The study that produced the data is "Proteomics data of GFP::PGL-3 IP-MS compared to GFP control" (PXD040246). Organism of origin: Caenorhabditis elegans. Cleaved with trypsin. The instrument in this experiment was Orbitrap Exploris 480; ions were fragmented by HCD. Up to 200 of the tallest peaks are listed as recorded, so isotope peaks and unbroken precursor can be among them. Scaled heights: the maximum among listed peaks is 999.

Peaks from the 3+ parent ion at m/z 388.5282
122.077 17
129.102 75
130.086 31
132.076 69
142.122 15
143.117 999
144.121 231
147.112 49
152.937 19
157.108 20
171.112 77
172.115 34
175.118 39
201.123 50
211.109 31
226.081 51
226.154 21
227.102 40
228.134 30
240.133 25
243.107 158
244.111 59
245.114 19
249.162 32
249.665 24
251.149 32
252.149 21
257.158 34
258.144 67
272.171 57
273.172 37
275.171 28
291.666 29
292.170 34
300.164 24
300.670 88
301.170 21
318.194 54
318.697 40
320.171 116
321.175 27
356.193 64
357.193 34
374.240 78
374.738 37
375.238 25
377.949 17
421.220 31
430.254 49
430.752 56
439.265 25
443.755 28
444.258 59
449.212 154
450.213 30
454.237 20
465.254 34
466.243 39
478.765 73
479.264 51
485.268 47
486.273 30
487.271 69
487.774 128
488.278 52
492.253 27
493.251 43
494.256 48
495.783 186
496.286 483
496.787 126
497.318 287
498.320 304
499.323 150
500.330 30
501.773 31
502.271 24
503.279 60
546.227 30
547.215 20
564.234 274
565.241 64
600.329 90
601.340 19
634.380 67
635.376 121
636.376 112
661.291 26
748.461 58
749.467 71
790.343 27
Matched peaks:
147.112  y1
275.171  y2
374.240  y3
503.279  y4
600.329  y5
300.670  y5++
320.171  b2
449.212  b3
564.234  b4
661.291  b5
790.343  b6
129.102  y1-H2O
130.086  y1-NH3
257.158  y2-H2O
258.144  y2-NH3
485.268  y4-H2O
291.666  y5-H2O++
546.227  b4-H2O
547.215  b4-NH3
421.220  a3
301.170  y5++ isotope
321.175  b2 isotope
450.213  b3 isotope
486.273  y4-H2O isotope
565.241  b4 isotope
Best match: RYEDPEVQK - secure
Modifications: none; Calculated mass: 1162.5619 Da; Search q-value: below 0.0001; Source protein: Heat shock protein hsp-6 (hsp-6, P11141); Location: 105-113; Organism: Caenorhabditis elegans; Order taken from the database: R1-Y2